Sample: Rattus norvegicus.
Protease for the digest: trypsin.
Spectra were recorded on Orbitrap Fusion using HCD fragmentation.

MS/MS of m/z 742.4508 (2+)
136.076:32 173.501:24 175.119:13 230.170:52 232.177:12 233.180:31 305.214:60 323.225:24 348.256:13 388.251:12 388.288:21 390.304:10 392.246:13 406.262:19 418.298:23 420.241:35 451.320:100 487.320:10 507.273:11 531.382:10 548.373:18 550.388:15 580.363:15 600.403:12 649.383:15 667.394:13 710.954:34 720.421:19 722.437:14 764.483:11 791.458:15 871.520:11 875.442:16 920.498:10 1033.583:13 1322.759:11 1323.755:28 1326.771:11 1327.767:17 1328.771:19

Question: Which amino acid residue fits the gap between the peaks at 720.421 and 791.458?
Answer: Here the gap is 71.037, a match for alanine (A) with its residue mass of 71.037.

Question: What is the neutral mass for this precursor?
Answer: Result 1482.887 Da; calc: (m/z − 1.00728) × 2.

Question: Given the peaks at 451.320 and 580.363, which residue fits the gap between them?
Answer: That is a gap of 129.043, so it matches glutamate (E) (residue mass 129.043).

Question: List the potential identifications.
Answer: (tmtpro)-SGSLAALEK(tmtpro) (prob. 99%)

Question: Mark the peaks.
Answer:
305.214,whole tag
392.246,b1
451.320,y1
580.363,y2
649.383,b4
720.421,b5
764.483,y4
791.458,b6
1033.583,b8

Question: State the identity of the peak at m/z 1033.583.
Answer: The ion observed at m/z 1033.583 is b8. It represents the first 8 residues (SGSLAALE), charge 1+.

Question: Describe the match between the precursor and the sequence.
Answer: A theoretical m/z of 742.4524 puts the error at -2.2 ppm.